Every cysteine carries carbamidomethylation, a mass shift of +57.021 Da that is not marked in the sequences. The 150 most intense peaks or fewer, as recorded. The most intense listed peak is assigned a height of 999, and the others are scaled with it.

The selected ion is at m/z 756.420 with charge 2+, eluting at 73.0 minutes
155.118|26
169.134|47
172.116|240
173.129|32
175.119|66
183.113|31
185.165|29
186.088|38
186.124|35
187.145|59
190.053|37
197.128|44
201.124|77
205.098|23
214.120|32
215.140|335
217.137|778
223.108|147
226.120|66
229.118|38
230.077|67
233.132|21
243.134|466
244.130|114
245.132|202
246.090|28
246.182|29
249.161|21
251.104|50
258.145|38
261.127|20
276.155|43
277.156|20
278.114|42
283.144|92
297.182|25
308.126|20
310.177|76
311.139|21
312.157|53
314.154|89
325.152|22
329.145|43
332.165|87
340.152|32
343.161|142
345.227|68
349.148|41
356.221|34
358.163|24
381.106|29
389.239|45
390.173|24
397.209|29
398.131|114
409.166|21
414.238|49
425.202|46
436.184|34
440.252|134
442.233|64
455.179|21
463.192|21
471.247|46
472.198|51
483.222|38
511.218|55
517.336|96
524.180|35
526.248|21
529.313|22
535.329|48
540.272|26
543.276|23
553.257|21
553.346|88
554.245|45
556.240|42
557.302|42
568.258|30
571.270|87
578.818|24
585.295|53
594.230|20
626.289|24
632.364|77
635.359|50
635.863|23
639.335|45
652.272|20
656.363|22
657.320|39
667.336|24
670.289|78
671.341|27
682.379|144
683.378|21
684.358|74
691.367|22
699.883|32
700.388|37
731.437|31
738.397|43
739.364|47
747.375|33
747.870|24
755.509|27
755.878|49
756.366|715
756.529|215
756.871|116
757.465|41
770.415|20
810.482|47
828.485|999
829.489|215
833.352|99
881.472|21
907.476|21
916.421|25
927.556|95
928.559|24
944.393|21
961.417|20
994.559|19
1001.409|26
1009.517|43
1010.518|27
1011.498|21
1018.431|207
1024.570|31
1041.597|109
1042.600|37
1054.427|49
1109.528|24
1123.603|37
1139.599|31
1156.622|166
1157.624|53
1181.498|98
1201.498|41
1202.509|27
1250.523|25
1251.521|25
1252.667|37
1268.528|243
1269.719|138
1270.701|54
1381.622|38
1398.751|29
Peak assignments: y2 = 276.155; y3 = 389.239; y4 = 517.336; y5 = 632.364; y6 = 731.437; y7 = 828.485; y8 = 927.556; y9 = 1041.597; y10 = 1156.622; y10++ = 578.818; y11 = 1269.719; y11++ = 635.359; y12 = 1398.751; y12++ = 699.883; b2 = 243.134; b3 = 356.221; b4 = 471.247; b5 = 585.295; b6 = 684.358; b10 = 1123.603; y2-H2O = 258.145; y7-H2O = 810.482; y9-NH3 = 1024.570; y10-NH3 = 1139.599; y12-NH3++ = 691.367; b5-NH3 = 568.258; b6-NH3 = 667.336; a2 = 215.140; a6 = 656.363; internal PVD = 312.157; internal DNV = 329.145; internal ELD-H2O = 340.152; internal LDN = 343.161; internal ELD = 358.163; internal PVDK = 440.252; internal LDNV = 442.233; internal PVDKLE = 682.379; y2 isotope = 277.156; y11++ isotope = 635.863; internal PVDKLE isotope = 683.378; y12++ isotope = 700.388; y7 isotope = 829.489; y8 isotope = 928.559; y9 isotope = 1042.600; y10 isotope = 1157.624
Ranked matches:
1) IELDNVPVDKLEK - secure, 99%
Molecular formula: C67H114N16O23 | Calculated mass: 1510.8243 Da | Matched intensity: 39% | Cleavages seen: 11 of 12 | Protein: Presequence protease, mitochondrial (A0A8R2AIX7) | Position in protein: 341-353 | Neutral mass: 1510.825 Da

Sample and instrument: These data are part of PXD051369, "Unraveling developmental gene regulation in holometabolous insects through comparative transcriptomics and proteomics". The specimen is from Bombyx mori. The sample: material: whole animal; time: pupa, day 3 post-pupation; stage: pupa. Enzymatic digestion was performed using trypsin. Fragmentation: HCD; instrument: Orbitrap Exploris 480.